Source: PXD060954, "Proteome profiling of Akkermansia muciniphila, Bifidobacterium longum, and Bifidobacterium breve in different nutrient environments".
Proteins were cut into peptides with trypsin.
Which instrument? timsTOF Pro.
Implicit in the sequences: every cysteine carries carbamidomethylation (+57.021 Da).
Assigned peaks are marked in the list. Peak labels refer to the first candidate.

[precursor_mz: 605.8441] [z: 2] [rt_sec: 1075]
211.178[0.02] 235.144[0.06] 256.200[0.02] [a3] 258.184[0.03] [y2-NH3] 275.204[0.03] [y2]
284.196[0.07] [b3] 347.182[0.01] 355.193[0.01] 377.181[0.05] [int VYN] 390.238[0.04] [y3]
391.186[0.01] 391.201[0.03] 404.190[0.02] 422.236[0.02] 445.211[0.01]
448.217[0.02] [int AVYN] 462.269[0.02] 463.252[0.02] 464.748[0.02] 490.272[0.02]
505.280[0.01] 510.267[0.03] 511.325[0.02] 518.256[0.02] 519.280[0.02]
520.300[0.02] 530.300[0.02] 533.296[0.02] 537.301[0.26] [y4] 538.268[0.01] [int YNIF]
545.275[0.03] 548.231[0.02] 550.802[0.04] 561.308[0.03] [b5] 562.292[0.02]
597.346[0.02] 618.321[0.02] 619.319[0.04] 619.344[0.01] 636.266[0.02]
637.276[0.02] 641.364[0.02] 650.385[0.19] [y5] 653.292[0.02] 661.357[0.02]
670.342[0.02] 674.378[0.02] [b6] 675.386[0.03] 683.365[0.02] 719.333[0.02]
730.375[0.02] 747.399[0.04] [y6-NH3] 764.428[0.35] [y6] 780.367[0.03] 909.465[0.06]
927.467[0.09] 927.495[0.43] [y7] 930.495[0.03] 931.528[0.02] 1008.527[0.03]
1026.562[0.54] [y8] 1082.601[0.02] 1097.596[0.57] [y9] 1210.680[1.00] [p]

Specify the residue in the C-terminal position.
Lysine [K].

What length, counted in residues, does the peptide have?
The peptide has 10 residues.

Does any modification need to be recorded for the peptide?
The answer is no.

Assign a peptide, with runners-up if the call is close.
{"LAVYNIFDKK": "99%"}

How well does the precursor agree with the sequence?
The calculated value is m/z 605.8452, and the resulting error is -1.7 ppm.

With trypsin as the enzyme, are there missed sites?
Yes, 1: after K9.

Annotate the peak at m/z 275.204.
m/z 275.204 is due to y2, that is, the last 2 residues (KK), charge 1+.

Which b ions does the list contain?
b3, b5 and b6.